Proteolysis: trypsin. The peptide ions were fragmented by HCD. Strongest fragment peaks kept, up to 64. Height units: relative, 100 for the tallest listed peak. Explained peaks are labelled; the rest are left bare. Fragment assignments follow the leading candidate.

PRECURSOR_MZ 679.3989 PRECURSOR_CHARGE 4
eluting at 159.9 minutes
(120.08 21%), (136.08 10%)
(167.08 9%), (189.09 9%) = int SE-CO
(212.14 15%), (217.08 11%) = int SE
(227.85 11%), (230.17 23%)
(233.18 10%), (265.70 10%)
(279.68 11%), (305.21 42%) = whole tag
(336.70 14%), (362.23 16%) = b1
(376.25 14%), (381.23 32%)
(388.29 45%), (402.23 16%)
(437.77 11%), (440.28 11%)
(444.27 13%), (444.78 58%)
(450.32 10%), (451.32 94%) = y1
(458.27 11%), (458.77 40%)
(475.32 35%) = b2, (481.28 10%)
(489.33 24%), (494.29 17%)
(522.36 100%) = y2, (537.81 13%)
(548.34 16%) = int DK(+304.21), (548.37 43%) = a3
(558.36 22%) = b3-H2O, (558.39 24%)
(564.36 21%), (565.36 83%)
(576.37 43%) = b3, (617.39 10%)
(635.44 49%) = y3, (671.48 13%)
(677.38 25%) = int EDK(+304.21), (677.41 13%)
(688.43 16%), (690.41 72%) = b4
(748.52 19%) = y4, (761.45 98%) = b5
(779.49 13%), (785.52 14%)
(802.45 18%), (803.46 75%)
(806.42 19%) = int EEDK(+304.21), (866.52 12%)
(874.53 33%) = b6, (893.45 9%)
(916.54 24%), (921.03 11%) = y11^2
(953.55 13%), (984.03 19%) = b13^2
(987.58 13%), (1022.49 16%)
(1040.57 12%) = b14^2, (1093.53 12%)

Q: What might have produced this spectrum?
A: (+304.21)-GITNALSEEDK(+304.21)EALIAK(+304.21)
Conf.: 0.99

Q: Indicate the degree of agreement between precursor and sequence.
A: The calculated m/z comes out at 679.3994, for an error of -0.7 ppm.

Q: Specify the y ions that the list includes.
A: y1, y2, y3, y4 and y11.